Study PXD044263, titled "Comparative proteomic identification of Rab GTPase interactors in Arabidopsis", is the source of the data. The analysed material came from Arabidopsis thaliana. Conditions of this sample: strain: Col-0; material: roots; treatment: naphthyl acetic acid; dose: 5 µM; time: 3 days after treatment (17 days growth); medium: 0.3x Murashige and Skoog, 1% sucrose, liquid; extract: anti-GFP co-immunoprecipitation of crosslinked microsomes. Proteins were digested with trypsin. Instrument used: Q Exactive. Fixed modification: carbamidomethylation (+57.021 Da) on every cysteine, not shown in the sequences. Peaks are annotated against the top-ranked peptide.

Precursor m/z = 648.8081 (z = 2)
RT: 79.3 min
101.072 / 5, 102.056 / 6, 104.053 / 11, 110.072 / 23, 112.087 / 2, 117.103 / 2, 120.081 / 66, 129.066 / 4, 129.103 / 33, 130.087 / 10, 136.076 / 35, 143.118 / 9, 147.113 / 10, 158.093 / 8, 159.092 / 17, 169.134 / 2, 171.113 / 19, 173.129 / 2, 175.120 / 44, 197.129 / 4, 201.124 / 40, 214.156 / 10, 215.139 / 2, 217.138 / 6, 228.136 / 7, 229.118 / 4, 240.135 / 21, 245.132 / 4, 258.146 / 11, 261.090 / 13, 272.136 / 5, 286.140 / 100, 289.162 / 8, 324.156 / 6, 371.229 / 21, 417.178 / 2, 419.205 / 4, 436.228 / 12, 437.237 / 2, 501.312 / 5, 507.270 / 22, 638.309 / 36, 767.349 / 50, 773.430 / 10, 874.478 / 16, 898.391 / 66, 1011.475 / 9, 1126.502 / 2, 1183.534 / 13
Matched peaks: 175.120 is y1, 289.162 is y3, 436.228 is y4, 507.270 is y5, 638.309 is y6, 767.349 is y7, 898.391 is y8, 1011.475 is y9, 1126.502 is y10, 1183.534 is y11, 171.113 is b2, 286.140 is b3, 158.093 is y1-NH3, 272.136 is y3-NH3, 419.205 is y4-NH3, 143.118 is a2, 258.146 is a3, 201.124 is DI-CO internal, 217.138 is IM-CO internal, 229.118 is DI internal, 245.132 is IM internal, 261.090 is ME internal, 417.178 is GDIM internal, 102.056 is immonium E, 104.053 is immonium M, 112.087 is immonium R-NH3, 120.081 is immonium F
Best candidate: LGDIMEMAFGGR
Estimated probability: 0.99
Could also be: none found
PTMs: none | Calculated monoisotopic mass: 1295.6002 Da | Precursor error: +1.1 ppm | Matched intensity: 70% | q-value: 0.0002